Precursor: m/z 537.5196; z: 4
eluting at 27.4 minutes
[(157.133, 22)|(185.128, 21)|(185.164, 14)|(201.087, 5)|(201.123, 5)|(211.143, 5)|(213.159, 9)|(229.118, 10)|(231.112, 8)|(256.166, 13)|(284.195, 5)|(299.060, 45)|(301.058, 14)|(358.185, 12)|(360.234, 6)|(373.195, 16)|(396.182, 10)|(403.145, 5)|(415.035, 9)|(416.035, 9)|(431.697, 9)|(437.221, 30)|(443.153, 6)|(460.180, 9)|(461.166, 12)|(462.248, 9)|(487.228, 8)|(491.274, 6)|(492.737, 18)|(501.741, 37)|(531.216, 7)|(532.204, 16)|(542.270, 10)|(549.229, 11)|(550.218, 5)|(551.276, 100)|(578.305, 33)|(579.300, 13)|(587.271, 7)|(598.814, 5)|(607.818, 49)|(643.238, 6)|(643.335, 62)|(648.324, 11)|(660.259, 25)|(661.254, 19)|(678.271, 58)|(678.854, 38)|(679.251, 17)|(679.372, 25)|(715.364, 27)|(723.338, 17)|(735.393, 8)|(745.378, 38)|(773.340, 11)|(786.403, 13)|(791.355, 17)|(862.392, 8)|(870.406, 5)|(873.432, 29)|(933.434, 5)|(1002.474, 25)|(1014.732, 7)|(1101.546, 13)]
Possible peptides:
* QFSDAELAAIVESAHSMGRK, probability 0.99
Modifications: none; Error: +0.7 ppm; Intensity explained: 72%; Bond coverage: 13 of 19; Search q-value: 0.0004; From protein: Imidazolonepropionase-related amidohydrolase (CCNA_00302, A0A0H3C5L3); Protein positions: 229-248; Measured neutral mass: 2146.049 Da; Order not fixed by the main ion series: Q1-A5, G18-K20
Identified fragments: 157.133 internal-LA-CO | 185.128 internal-LA | 185.164 internal-IV-CO | 201.087 internal-AE | 201.123 internal-VE-CO | 213.159 internal-IV | 229.118 internal-VE | 256.166 internal-LAA | 284.195 internal-AIV | 358.185 y(6)(2+) | 360.234 y(3) | 403.145 internal-SDAE | 437.221 y(8)(2+) | 460.180 b(4)-H2O | 461.166 b(4)-NH3 | 491.274 y(4) | 492.737 y(9)-H2O(2+) | 501.741 y(9)(2+) | 531.216 b(5)-H2O | 532.204 b(5)-NH3 | 542.270 y(10)-H2O(2+) | 549.229 b(5) | 551.276 y(10)(2+) | 578.305 y(5) | 598.814 y(11)-H2O(2+) | 607.818 y(11)(2+) | 643.335 y(12)(2+) | 660.259 b(6)-H2O | 678.271 b(6) | 678.854 y(13)(2+) | 715.364 y(6) | 735.393 y(14)(2+) | 773.340 b(7)-H2O | 786.403 y(7) | 791.355 b(7) | 862.392 b(8) | 873.432 y(8) | 933.434 b(9) | 1002.474 y(9) | 1101.546 y(10)

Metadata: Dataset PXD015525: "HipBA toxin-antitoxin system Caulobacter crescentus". The sample comes from Caulobacter vibrioides NA1000. The sample: strain: NA1000; material: cells; genotype: wild type; time: exponential phase; medium: PYE; extract: SCX fraction, IMAC phosphopeptide enrichment. The proteins underwent trypsin digestion. MS2 spectra: HCD, acquired on Q Exactive.